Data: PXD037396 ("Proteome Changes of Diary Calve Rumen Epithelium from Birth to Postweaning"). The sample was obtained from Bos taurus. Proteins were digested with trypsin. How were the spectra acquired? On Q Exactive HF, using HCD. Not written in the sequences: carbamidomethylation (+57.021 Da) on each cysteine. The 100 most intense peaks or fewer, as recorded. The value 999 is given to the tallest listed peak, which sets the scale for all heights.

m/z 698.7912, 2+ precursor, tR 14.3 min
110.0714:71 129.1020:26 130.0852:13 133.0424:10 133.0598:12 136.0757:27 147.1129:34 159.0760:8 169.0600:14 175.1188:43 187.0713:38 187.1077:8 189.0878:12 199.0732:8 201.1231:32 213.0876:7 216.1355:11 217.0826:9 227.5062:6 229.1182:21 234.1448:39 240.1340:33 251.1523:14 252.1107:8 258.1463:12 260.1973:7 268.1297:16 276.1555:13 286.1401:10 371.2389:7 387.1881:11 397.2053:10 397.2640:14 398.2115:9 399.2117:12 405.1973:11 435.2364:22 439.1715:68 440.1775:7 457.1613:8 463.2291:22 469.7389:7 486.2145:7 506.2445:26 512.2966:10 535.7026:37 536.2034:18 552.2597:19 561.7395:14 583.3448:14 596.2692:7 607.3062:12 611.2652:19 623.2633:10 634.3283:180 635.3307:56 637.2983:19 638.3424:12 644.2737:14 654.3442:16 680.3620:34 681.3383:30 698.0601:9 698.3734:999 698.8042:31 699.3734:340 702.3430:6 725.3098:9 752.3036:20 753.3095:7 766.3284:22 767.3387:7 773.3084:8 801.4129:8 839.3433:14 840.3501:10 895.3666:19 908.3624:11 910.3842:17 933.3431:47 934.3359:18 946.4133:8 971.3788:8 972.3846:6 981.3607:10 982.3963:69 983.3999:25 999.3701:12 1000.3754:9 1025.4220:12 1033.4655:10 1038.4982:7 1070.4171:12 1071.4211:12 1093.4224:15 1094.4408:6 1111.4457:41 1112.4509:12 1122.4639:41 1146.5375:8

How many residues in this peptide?
12 residues long.

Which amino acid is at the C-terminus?
Lysine, K.

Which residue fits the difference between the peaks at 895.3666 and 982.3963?
Subtraction gives 87.0297, which matches the residue mass of serine (S) (87.0320).

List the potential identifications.
EGVESEEMTEEK
P(correct): 99%

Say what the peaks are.
129.1020 = y1-H2O, 130.0852 = y1-NH3, 147.1129 = y1, 159.0760 = a2, 169.0600 = b2-H2O, 187.0713 = b2, 258.1463 = a3, 268.1297 = b3-H2O, 276.1555 = y2, 286.1401 = b3, 387.1881 = y3-H2O, 405.1973 = y3, 506.2445 = y4, 766.3284 = y6, 767.3387 = y6 isotope, 895.3666 = y7, 982.3963 = y8, 983.3999 = y8 isotope, 1111.4457 = y9, 1112.4509 = y9 isotope

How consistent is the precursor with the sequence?
Calculated m/z 698.7929 implies an error of -2.4 ppm.

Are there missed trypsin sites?
Missed sites: 0.

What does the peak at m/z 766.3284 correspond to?
m/z 766.3284 is y6: the last 6 residues (EMTEEK), charge 1+.

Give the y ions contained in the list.
y1, y2, y3, y4, y6, y7, y8 and y9.